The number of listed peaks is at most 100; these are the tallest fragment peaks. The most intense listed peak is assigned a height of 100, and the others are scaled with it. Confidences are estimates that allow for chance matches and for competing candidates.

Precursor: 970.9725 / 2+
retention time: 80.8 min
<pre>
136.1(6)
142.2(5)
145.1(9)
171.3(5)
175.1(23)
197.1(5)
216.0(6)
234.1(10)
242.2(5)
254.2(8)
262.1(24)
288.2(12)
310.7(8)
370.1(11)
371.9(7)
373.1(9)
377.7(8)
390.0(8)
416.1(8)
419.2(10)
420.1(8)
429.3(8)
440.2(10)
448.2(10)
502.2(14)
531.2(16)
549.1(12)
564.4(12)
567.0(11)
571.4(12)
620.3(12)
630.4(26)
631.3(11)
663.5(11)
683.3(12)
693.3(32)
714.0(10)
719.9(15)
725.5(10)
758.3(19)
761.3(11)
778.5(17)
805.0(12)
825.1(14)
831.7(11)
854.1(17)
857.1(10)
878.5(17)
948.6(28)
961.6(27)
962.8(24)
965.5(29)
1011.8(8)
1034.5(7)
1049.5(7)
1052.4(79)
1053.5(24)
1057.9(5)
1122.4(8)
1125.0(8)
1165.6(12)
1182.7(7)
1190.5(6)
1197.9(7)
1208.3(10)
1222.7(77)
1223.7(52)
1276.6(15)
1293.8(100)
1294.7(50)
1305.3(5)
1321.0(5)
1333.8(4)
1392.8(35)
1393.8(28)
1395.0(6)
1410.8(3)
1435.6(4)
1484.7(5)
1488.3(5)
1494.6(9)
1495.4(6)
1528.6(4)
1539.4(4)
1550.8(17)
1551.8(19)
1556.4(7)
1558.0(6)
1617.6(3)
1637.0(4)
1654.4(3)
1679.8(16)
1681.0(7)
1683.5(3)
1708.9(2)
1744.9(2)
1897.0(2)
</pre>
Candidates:
  TC(+57.02)EGTVAGLSSGQEYLLR | almost certain
PTMs: carbamidomethylation on C2
Calculated monoisotopic mass: 1939.9309 Da
Intensity explained: 57%
Bonds covered: 14 of 17
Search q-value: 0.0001
Precursor neutral mass: 1939.930 Da
Order taken from the database: T1-C2, G12-Q13, Y15-L16
Assigned peaks: 175.1 is y1 +R; 288.2 is y2 +L; 564.4 is y4 +YL; 693.3 is y5 +E; 878.5 is y7 +GQ; 965.5 is y8 +S; 1052.4 is y9 +S; 1165.6 is y10 +L; 1222.7 is y11 +G; 1293.8 is y12 +A; 1392.8 is y13 +V; 1550.8 is y15 +GT; 1679.8 is y16 +E; 262.1 is b2 +TC(+57.02); 448.2 is b4 +EG; 549.1 is b5 +T; 1034.5 is y9-18; 1276.6 is y12-17; 373.1 is b3-18; 531.2 is b5-18; 758.3 is b8-18; 234.1 is a2; 620.3 is a6; 136.1 is immonium Y; 1053.5 is y9 13C; 1223.7 is y11 13C; 1294.7 is y12 13C; 1393.8 is y13 13C; 1551.8 is y15 13C; 1681.0 is y16 13C

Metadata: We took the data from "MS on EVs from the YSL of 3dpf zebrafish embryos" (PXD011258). The sample material stems from Danio rerio. Sample conditions: material: extracellular vesicles. Proteins were cut into peptides with trypsin. The instrument was LTQ Orbitrap, and the fragmentation method was HCD. Fragment tolerance: 0.5 m/z.